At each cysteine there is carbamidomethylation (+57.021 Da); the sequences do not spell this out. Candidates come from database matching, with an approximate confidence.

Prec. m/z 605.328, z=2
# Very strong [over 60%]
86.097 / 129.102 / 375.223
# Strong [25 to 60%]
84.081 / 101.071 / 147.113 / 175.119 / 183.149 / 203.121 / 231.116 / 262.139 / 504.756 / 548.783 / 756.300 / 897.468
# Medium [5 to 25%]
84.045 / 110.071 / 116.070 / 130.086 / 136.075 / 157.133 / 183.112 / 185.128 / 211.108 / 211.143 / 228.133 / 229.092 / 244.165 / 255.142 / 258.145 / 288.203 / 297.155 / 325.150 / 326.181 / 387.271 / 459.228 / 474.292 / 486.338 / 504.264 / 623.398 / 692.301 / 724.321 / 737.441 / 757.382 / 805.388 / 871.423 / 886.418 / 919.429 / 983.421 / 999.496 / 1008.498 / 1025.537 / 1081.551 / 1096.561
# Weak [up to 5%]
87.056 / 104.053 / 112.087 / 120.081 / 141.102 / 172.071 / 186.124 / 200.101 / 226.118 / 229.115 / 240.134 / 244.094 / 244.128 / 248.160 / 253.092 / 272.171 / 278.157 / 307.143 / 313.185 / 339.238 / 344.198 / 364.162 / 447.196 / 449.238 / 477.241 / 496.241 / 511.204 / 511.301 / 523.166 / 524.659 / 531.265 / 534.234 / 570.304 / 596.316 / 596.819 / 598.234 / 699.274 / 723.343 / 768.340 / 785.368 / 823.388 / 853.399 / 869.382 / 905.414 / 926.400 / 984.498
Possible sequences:
* LAQCNHVVIR	0.99
Elemental formula: C51H88N18O14S
Cleavages seen: 9 of 9
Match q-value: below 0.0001
Protein: Diacylglycerol kinase (MEDL_44632, A0A8S3TDQ1)
Protein positions: 671-680
Neutral mass: 1208.641 Da
Order taken from the database: none
Peak labels: 84.05 -> Imm-Q-NH3, 86.10 -> Imm-L/I, 87.06 -> Imm-N, 101.07 -> Imm-Q, 110.07 -> Imm-H, 112.09 -> Imm-R-NH3, 157.13 -> a2, 175.12 -> y1, 185.13 -> b2, 288.20 -> y2, 313.19 -> b3, 387.27 -> y3, 449.24 -> y7++, 486.34 -> y4, 504.76 -> y8-NH3++, 511.20 -> internal CNHV, 548.78 -> y9++, 596.32 -> precursor-H2O++, 596.82 -> precursor-NH3++, 623.40 -> y5, 724.32 -> b6, 737.44 -> y6, 823.39 -> b7, 897.47 -> y7, 1008.50 -> y8-NH3, 1025.54 -> y8, 1096.56 -> y9

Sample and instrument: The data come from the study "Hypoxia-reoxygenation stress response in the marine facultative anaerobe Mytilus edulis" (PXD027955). Derived from Mytilus edulis. Enzymatic digestion was performed using trypsin. Recorded on Q Exactive.